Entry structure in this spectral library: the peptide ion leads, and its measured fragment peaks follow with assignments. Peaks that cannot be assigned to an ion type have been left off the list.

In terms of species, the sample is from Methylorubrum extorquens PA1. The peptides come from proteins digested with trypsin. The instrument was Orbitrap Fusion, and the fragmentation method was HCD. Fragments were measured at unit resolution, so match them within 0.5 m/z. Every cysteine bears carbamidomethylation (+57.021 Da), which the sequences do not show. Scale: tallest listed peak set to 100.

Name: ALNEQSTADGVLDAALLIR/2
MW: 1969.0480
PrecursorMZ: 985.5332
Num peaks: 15
175.03 68 y1
185.07 34 b2
299.11 52 b3
401.23 74 y3
428.31 94 b4
514.34 32 y4
539.33 33 b5-NH3
585.51 50 y5
656.50 58 y6
771.59 37 y7
884.61 100 y8
885.64 56 y8 M+1
1040.68 89 y10
1041.69 58 y10 M+1
1226.90 39 y12
Match probability: 0.99

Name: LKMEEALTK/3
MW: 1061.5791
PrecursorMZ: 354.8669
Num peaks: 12
129.17 100 y1-H2O
147.15 38 y1
187.15 7 b3^2
225.15 7 b2-NH3
230.16 19 y2-H2O
242.17 13 b2
248.16 48 y2
361.20 30 y3
373.09 8 b3
432.25 15 y4
543.33 8 y5-H2O
690.32 7 y6
Match probability: 0.99

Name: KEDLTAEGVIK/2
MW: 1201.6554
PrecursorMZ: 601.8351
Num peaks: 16
129.13 83 y1-H2O
147.16 53 y1
240.13 30 b2-H2O
260.12 17 y2
356.11 24 b3-NH3
359.25 17 y3 or y7^2
373.27 32 b3
593.03 100 prec-H2O^2
616.47 19 y6
830.62 18 y8
844.51 29 b8
943.50 22 b9
945.53 51 y9
1056.66 20 b10
1074.62 67 y10
1075.75 31 y10 M+1
Match probability: 0.99